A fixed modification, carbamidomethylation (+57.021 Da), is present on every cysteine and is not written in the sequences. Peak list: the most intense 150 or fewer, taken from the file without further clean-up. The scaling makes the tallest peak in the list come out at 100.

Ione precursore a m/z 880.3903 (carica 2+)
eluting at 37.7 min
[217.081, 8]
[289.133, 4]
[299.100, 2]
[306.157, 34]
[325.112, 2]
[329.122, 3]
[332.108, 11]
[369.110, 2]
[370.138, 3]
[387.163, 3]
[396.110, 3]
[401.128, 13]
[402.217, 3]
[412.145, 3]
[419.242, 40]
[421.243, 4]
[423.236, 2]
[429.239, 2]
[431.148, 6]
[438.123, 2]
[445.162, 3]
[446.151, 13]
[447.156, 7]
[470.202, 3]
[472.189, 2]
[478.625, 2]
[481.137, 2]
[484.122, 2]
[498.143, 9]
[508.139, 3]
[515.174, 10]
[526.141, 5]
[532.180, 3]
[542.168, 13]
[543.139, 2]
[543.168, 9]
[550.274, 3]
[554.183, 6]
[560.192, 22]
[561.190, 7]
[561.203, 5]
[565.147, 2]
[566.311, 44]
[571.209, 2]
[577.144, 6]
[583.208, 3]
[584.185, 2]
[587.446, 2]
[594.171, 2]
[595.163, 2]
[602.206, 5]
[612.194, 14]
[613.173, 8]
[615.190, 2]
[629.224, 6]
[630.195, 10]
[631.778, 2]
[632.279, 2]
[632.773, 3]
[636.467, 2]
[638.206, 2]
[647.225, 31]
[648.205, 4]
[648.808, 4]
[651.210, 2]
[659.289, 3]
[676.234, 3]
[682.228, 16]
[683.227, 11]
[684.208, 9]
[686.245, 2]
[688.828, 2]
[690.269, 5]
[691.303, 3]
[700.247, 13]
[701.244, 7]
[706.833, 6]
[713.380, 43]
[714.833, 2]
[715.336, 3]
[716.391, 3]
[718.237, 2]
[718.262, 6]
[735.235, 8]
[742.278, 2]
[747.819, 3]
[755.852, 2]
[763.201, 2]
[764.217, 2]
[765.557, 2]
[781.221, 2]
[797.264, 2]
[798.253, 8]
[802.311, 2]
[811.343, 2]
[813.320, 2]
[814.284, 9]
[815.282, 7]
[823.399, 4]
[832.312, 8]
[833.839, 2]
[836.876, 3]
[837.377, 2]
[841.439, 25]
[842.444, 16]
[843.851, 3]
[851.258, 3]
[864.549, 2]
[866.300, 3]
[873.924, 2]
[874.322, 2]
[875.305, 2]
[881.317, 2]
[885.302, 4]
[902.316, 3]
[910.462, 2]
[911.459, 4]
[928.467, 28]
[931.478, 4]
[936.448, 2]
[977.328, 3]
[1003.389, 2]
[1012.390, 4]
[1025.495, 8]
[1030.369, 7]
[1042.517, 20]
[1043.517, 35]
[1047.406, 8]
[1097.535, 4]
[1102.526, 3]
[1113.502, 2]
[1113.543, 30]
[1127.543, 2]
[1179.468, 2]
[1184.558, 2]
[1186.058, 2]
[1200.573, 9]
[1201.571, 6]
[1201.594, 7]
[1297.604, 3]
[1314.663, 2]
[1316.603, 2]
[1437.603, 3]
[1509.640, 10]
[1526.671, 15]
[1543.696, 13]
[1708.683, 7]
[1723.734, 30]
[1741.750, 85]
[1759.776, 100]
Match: SEDNNSANSQFFLMR
Reliability: 99%
Modified residues: none
Calculated monoisotopic mass: 1758.7631 Da
Error: +1.6 ppm
Matched intensity: 54%
Bond coverage: 13 of 14
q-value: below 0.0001
Protein match: peptidylprolyl isomerase (CCNA_01654, A0A0H3C747)
Residues: 175-189
Protein's organism: Caulobacter vibrioides
Observed mass: 1758.766 Da
Marked peaks: 217.081 b2+; 289.133 y2-NH3+; 306.157 y2+; 332.108 b3+; 387.163 internal NNSA; 402.217 y3-NH3+; 419.242 y3+; 431.148 internal DNNS; 446.151 b4+; 447.156 b4+ 13C; 560.192 b5+; 566.311 y4+; 629.224 b6-H2O+; 630.195 b6-NH3+; 647.225 b6+; 648.808 y11-H2O++; 690.269 a7+; 700.247 b7-H2O+; 713.380 y5+; 714.833 y12++; 715.336 y12++ 13C; 718.262 b7+; 814.284 b8-H2O+; 815.282 b8-H2O+ 13C; 832.312 b8+; 836.876 y14++; 837.377 y14++ 13C; 841.439 y6+; 842.444 y6+ 13C; 902.316 b9-NH3+; 910.462 y7-H2O+; 928.467 y7+; 1025.495 y8-NH3+; 1030.369 b10-NH3+; 1042.517 y8+; 1047.406 b10+; 1113.543 y9+; 1200.573 y10+; 1201.571 y10+ 13C; 1297.604 y11-NH3+; 1437.603 b13-NH3+; 1526.671 y13-NH3+; 1543.696 y13+; 1759.776 prec+

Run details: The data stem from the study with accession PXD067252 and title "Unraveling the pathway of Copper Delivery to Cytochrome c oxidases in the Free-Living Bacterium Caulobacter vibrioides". Material from Caulobacter vibrioides NA1000 was analysed. The protein sample was treated with trypsin for digestion. MS/MS acquired on timsTOF Pro.